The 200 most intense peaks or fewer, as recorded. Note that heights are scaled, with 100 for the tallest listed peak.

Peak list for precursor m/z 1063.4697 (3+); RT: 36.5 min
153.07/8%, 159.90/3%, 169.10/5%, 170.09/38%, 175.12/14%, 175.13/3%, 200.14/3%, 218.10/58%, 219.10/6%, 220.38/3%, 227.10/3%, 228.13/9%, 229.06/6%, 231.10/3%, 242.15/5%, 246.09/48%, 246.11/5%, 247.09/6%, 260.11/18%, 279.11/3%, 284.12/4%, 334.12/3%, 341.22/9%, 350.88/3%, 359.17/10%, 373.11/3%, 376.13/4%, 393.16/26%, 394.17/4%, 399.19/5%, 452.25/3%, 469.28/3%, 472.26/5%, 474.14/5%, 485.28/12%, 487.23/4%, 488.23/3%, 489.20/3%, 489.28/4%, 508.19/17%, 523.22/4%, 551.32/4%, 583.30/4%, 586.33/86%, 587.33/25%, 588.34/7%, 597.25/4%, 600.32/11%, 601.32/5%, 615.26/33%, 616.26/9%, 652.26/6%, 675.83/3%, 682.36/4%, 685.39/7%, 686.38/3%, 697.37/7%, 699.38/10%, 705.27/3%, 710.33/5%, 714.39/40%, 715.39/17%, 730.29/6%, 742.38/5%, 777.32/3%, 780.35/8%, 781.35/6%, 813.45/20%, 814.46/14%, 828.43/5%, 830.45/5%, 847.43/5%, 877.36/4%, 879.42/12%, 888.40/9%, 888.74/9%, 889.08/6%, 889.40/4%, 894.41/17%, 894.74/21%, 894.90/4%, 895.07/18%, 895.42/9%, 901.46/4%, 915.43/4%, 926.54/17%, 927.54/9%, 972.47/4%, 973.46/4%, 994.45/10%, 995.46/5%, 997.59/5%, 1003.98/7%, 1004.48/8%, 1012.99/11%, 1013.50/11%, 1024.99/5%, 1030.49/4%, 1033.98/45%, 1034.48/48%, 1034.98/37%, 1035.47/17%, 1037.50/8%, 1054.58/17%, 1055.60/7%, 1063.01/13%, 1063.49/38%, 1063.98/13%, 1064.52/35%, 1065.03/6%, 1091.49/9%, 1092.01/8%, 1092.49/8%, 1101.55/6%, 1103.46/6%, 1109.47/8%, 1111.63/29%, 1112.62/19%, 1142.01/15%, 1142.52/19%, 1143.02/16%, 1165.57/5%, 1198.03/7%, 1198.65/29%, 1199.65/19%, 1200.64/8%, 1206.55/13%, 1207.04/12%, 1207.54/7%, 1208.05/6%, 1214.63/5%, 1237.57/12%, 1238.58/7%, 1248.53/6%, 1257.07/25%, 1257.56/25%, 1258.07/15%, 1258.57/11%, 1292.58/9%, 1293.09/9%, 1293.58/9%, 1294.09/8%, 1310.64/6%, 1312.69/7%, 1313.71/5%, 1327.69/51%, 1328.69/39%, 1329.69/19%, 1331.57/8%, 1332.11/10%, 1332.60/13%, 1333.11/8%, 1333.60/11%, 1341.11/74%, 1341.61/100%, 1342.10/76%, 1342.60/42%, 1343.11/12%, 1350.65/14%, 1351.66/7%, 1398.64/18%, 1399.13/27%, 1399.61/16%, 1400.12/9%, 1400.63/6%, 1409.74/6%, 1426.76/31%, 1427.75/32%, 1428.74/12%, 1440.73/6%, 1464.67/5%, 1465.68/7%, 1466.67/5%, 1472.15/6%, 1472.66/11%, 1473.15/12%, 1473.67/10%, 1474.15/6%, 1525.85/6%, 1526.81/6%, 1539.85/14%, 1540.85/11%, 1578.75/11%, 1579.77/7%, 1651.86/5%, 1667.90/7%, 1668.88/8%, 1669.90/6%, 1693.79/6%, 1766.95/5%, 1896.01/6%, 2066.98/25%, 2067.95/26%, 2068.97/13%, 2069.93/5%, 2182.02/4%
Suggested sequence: NMFDPATETDPEFDLDIKDDVKEEC[Carbamidomethyl]SK [very strong]
Modified residues: carbamidomethylation on C25 | Chemical formula: C135H206N32O53S2 | Mass error: +0.7 ppm | Share of listed intensity explained: 43%
Explained peaks: 394.17 is y_3, 523.22 is y_4, 652.26 is y_5, 780.35 is y_6, 879.42 is y_7, 994.45 is y_8, 1109.47 is y_9, 1237.57 is y_10, 1350.65 is y_11, 675.83 is y_11 2+, 1465.68 is y_12, 1578.75 is y_13, 1693.79 is y_14, 2066.98 is y_17, 1033.98 is y_17 2+, 2182.02 is y_18, 1091.49 is y_18 2+, 1142.01 is y_19 2+, 1206.55 is y_20 2+, 1257.07 is y_21 2+, 1292.58 is y_22 2+, 1341.11 is y_23 2+, 1398.64 is y_24 2+, 1472.15 is y_25 2+, 246.09 is b_2, 393.16 is b_3, 508.19 is b_4, 777.32 is b_7, 1024.99 is y_17-H2O 2+, 1198.03 is y_20-NH3 2+, 1248.53 is y_21-NH3 2+, 1332.11 is y_23-H2O 2+, 229.06 is b_2-NH3, 376.13 is b_3-NH3, 218.10 is a_2, 284.12 is DPA internal, 399.19 is PATE internal, 615.26 is PATETD internal, 219.10 is a_2 isotope, 247.09 is b_2 isotope, 616.26 is PATETD internal isotope, 781.35 is y_6 isotope, 995.46 is y_8 isotope, 1034.48 is y_17 2+ isotope, 1034.98 is y_17 2+ 2nd isotope, 1142.52 is y_19 2+ isotope, 1143.02 is y_19 2+ 2nd isotope, 1207.04 is y_20 2+ isotope, 1207.54 is y_20 2+ 2nd isotope, 1208.05 is y_20 2+ 3rd isotope, 1238.58 is y_10 isotope, 1293.09 is y_22 2+ isotope, 1293.58 is y_22 2+ 2nd isotope, 1294.09 is y_22 2+ 3rd isotope, 1332.60 is y_23-H2O 2+ isotope, 1333.11 is y_23-H2O 2+ 2nd isotope, 1333.60 is y_23-H2O 2+ 3rd isotope, 1341.61 is y_23 2+ isotope, 1342.10 is y_23 2+ 2nd isotope, 1342.60 is y_23 2+ 3rd isotope, 1351.66 is y_11 isotope, 1399.13 is y_24 2+ isotope, 1472.66 is y_25 2+ isotope, 1579.77 is y_13 isotope

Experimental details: Organism of origin: Nicotiana benthamiana. Recorded for this sample: material: leaf; treatment: AZD-8055 (TOR inhibitor); dose: 10 µM. Proteins were proteolysed with trypsin. Fragmentation: HCD; instrument: Q Exactive.